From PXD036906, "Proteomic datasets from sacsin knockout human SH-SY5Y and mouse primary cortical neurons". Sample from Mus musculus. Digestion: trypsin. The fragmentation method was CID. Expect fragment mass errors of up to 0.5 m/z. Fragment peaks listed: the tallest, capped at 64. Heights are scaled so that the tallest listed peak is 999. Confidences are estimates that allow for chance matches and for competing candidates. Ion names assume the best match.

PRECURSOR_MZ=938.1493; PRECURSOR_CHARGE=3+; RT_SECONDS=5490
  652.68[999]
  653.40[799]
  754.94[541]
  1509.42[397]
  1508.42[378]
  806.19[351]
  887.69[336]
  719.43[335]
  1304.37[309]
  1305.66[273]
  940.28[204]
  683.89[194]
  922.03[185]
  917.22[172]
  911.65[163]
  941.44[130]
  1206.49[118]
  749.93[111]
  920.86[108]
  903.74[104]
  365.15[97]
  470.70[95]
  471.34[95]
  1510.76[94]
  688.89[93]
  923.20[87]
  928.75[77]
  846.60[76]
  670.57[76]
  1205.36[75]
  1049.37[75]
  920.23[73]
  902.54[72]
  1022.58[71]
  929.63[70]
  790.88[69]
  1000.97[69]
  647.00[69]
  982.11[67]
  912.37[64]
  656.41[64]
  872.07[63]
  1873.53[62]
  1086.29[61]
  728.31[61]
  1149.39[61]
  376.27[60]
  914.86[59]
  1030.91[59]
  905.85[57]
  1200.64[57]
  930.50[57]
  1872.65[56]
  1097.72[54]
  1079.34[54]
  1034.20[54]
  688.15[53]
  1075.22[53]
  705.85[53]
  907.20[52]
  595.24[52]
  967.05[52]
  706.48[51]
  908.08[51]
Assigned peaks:
y5 647.00
y8 940.28
y8^2 470.70
y12 1304.37
y12^2 652.68
y13^2 688.89
y17^2 872.07
b11^2 683.89
b12^2 719.43
b13 1508.42
b13^2 754.94
b17 1872.65
b22^2 1205.36
y6-H2O 728.31
b9-H2O 1149.39
b13-H3PO4^2 705.85
b16^2 or b17-H3PO4^2 887.69
y8 13C 941.44
b13 13C 1509.42
b17 13C 1873.53
Likeliest peptide: [TMT6plex]-SVATGPM[Oxidation]T[Phospho]PQAAAPPAVPPVFPEVR
How sure: very weak, 35%
Could also be: [TMT6plex]-SVAT[Phospho]GPM[Oxidation]TPQAAAPPAVPPVFPEVR - very weak, 15%; [TMT6plex]-S[Phospho]VATGPM[Oxidation]TPQAAAPPAVPPVFPEVR - very weak, 10%
Same sequence; the site is what is uncertain.